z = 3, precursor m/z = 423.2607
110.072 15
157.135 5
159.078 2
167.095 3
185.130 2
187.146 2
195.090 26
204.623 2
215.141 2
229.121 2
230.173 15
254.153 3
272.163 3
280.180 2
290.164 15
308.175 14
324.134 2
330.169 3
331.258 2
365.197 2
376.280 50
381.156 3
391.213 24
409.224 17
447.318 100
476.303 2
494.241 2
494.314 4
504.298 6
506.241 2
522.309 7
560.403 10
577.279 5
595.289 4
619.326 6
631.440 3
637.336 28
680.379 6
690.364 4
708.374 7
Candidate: HGLTIDALAK(tmt) (prob. 0.99)
Calculated mass: 1266.7499 Da
Mass error: +8.2 ppm
Explained intensity: 93%
From protein: Peptidoglycan-binding LysM (Dhaf_2242, B8FSR2)
Residues whose order the peaks leave open: H1-G2
Peak assignments: [(110.072, "imm(H)"), (157.135, "int(AL-28)"), (167.095, "a2"), (185.130, "int(AL)"), (187.146, "int(LT-28)"), (195.090, "b2"), (215.141, "int(LT)"), (229.121, "int(ID)"), (230.173, "whole tag"), (254.153, "int(GLT-18)"), (272.163, "int(GLT)"), (280.180, "a3"), (290.164, "b3-18"), (308.175, "b3"), (330.169, "int(TID)"), (376.280, "y1"), (391.213, "b4-18"), (409.224, "b4"), (447.318, "y2"), (494.314, "a5"), (504.298, "b5-18"), (522.309, "b5"), (560.403, "y3"), (619.326, "b6-18"), (631.440, "y4"), (637.336, "b6"), (680.379, "a7"), (690.364, "b7-18"), (708.374, "b7")]

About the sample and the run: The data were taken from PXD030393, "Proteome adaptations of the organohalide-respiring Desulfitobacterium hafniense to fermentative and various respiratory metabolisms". Organism(s): Desulfitobacterium hafniense DCB-2. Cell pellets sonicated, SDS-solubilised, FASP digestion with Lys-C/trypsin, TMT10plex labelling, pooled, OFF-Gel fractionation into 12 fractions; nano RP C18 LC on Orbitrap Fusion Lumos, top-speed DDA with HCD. Sample details: strain: DCB-2; material: cells; extract: OFF-Gel peptide fraction; fraction: 07. The proteins had been digested by trypsin. Instrument: Orbitrap Fusion Lumos, HCD.